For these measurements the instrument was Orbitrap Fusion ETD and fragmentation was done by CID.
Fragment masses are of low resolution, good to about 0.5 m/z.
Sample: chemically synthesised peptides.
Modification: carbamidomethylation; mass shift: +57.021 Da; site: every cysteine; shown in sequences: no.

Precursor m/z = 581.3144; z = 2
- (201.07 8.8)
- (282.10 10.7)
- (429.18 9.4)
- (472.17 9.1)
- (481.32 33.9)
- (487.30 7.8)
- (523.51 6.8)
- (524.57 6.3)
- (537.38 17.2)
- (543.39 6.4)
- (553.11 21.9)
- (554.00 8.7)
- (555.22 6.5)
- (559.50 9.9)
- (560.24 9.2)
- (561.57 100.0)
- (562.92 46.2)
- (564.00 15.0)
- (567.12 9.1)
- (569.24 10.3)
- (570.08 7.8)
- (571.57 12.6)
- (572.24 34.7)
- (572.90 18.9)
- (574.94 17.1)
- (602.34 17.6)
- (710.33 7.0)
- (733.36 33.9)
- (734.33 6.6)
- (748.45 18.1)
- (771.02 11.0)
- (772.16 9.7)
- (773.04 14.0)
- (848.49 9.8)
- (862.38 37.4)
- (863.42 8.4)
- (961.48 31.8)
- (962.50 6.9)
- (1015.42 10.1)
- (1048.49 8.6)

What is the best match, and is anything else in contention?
{"LSVEMDQVLK": 0.99}

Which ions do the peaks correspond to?
| m/z | ion |
|---|---|
| 487.30 | y4 |
| 602.34 | y5 |
| 733.36 | y6 |
| 862.38 | y7 |
| 961.48 | y8 |
| 481.32 | y8^2 |
| 1048.49 | y9 |
| 201.07 | b2 |
| 429.18 | b4 |
| 560.24 | b5 |
| 1015.42 | b9 |
| 472.17 | y8-H2O^2 |
| 282.10 | b3-H2O |
| 572.24 | precursor-H2O^2 |
| 734.33 | y6 13C |
| 863.42 | y7 13C |
| 962.50 | y8 13C |

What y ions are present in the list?
y4, y5, y6, y7, y8 and y9.

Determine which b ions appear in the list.
b2, b4, b5 and b9.

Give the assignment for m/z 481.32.
You are looking at y8^2 at m/z 481.32, which corresponds to the last 8 residues (VEMDQVLK), charge 2+.